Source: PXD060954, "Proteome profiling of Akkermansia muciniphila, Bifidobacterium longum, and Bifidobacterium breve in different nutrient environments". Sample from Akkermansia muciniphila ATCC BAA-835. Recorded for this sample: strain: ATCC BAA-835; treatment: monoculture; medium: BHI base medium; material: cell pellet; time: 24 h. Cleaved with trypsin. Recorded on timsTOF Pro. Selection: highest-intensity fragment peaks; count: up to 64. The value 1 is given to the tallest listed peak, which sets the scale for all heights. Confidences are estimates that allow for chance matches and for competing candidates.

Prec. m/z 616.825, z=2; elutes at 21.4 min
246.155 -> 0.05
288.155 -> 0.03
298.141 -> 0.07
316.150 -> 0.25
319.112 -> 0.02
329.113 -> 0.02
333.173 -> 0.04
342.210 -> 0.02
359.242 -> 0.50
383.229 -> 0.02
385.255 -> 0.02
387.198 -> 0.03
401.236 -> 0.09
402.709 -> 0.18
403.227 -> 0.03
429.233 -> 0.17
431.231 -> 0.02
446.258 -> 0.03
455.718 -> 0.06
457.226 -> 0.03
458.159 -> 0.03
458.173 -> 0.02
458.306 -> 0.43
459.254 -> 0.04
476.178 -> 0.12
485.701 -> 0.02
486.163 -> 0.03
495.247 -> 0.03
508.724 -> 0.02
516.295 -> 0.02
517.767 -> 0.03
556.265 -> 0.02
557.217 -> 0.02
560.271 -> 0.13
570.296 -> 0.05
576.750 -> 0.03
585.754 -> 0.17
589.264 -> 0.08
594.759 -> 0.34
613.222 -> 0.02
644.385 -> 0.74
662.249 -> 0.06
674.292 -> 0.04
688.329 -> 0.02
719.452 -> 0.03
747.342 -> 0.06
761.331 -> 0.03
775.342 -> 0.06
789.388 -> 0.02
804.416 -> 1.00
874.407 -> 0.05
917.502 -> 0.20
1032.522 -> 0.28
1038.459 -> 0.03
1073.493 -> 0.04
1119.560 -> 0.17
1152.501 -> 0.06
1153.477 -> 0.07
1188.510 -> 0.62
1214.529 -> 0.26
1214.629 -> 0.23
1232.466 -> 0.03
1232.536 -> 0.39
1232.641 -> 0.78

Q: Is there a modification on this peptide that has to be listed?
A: Yes. Modification(s): carbamidomethylation on C5.

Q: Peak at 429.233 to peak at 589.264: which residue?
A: A difference of 160.031 is observed; it matches cysteine (C) with carbamidomethylation, residue mass 160.031.

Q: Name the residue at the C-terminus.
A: Arginine, written R.

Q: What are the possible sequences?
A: LSDLC(+57.02)WVLAR - 99%

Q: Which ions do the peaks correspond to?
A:
| m/z | ion |
|---|---|
| 804.416 | y6 |
| 1232.641 | p |
| 644.385 | y5 |
| 359.242 | y3 |
| 458.306 | y4 |
| 1032.522 | y8 |
| 316.150 | b3 |
| 917.502 | y7 |
| 402.709 | y6²⁺ |
| 429.233 | b4 |
| 1119.560 | y9 |
| 476.178 | SDLC(+57.02) internal |
| 401.236 | a4 |
| 589.264 | b5 |
| 298.141 | b3-H2O |
| 775.342 | b6 |
| 747.342 | a6 |
| 246.155 | y2 |
| 874.407 | b7 |
| 459.254 | y7²⁺ |
| 288.155 | a3 |
| 342.210 | y3-NH3 |